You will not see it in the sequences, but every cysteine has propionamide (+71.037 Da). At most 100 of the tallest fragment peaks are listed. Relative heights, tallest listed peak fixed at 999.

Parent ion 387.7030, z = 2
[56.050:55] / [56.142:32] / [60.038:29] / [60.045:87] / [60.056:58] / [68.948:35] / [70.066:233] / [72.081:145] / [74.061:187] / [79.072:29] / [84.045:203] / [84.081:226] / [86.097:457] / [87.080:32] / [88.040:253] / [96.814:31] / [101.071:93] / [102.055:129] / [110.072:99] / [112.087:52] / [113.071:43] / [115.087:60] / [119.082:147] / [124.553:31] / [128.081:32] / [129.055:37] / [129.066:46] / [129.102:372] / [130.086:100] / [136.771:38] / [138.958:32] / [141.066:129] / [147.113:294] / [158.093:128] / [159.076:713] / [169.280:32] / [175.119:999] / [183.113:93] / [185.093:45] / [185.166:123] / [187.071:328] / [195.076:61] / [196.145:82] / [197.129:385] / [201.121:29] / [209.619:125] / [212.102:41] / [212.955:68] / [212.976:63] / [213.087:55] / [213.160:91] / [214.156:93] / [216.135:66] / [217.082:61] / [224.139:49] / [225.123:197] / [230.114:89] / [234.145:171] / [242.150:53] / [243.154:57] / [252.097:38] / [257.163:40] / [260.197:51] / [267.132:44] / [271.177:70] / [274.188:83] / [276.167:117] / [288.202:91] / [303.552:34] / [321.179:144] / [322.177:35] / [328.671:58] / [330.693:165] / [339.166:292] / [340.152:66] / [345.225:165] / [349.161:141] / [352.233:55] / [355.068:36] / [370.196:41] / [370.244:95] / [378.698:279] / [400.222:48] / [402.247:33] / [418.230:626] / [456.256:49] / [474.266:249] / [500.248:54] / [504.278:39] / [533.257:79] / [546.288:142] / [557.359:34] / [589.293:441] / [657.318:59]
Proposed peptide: QLDPSSK (confidence 98%)
Mods: none
Chemical formula: C32H55N9O13
Error: -0.6 ppm
Bond coverage: 5 of 6
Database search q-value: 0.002
From protein: Spartin (SPART, A0JNJ3)
Location: 371-377
Order not shown by the fragments: Q1-L2
Marked peaks: [(60.045, "Imm-S"), (70.066, "Imm-P"), (84.045, "Imm-Q-NH3"), (84.081, "Imm-K-NH3"), (86.097, "Imm-L/I"), (88.040, "Imm-D"), (101.071, "a1"), (129.102, "y1-H2O"), (130.086, "y1-NH3"), (147.113, "y1"), (209.619, "y4^2+"), (214.156, "a2"), (216.135, "y2-H2O"), (224.139, "b2-H2O"), (225.123, "b2-NH3"), (234.145, "y2"), (242.150, "b2"), (267.132, "y5^2+"), (321.179, "y3"), (339.166, "b3-H2O"), (340.152, "b3-NH3"), (378.698, "parent-H2O^2+"), (400.222, "y4-H2O"), (418.230, "y4"), (533.257, "y5")]

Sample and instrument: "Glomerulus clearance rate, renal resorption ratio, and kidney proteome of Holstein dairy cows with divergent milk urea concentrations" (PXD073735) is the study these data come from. Source species: Bos taurus. The peptides come from proteins digested with trypsin. Recorded on Q Exactive HF.